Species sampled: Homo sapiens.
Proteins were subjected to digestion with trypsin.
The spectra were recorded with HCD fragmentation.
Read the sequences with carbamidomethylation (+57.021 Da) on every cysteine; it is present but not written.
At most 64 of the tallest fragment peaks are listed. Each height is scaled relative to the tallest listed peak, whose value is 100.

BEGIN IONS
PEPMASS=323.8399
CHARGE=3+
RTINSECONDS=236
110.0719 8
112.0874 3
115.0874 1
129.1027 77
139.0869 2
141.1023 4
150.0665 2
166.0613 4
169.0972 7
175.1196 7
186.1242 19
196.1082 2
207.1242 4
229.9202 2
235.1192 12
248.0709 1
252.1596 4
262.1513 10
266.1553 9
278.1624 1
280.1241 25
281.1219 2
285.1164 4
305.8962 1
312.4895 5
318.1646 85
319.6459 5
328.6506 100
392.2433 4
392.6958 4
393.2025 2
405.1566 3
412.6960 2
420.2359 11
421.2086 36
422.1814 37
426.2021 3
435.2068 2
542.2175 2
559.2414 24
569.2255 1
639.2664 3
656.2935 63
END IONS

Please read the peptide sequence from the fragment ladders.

For the precursor at m/z 323.8399 in charge state 3+, the neutral mass is 968.498 Da.

The y series is read from the C-terminus and starts from water plus a proton (19.018):
y1 175.1196: +156.1018 = R
y2 262.1513: +87.0317 = S
y3 422.1814: +160.0301 = C(+57.02)
y4 559.2414: +137.0600 = H
y5 656.2935: +97.0521 = P
MH+ - last y ion: 313.21 = residues left unassigned

Reading, N- to C-terminus: <313.21>PHCSR (unresolved stretches are given as masses).

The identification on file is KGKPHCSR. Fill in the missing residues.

313.21 = KGK (calculated 313.211)
Its calculated mass is 968.497 Da, and the precursor gives 968.498.

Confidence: firm
Peak identities:
mz,ion
175.1196,y1
262.1513,y2
422.1814,y3
559.2414,y4
280.1241,y4²⁺
656.2935,y5
328.6506,y5²⁺
392.6958,y6²⁺
421.2086,y7²⁺
186.1242,b2
405.1566,y3-NH3
542.2175,y4-NH3
639.2664,y5-NH3
319.6459,y5-H2O²⁺
412.6960,y7-NH3²⁺
169.0972,b2-NH3
266.1553,b5-NH3²⁺
318.1646,precursor-NH3³⁺
207.1242,int PH-CO
235.1192,int PH
248.0709,int CS
420.2359,int GKPH
110.0719,immonium H
112.0874,immonium R-NH3